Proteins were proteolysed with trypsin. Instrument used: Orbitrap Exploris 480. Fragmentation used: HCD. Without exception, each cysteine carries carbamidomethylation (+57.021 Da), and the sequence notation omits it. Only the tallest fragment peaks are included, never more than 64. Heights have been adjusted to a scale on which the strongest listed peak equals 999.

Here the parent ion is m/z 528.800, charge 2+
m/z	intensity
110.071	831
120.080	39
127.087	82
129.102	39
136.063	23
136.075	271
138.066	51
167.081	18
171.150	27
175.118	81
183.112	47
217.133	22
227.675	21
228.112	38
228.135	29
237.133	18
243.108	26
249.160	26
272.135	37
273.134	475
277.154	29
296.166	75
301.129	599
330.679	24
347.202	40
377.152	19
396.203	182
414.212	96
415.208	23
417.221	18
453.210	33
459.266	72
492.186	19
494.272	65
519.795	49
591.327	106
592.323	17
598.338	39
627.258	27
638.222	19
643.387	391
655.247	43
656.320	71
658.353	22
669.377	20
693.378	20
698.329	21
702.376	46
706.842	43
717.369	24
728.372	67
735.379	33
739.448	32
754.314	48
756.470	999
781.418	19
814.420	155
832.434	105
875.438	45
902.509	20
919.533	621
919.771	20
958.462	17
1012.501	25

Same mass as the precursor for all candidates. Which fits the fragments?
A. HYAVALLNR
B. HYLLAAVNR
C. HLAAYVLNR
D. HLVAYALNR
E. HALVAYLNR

B; HYLLAAVNR.

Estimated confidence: very strong, 99%
Peak assignments:
  110.07 imm H
  136.08 imm Y
  175.12 y1
  249.16 internal YL-CO
  272.14 y2-NH3
  273.13 a2
  277.15 internal YL
  301.13 b2
  396.20 b3-H2O
  414.21 b3
  459.27 y4
  519.80 prec-H2O 2+
  598.34 b5
  643.39 y6
  739.45 y7-NH3
  756.47 y7
  902.51 y8-NH3
  919.53 y8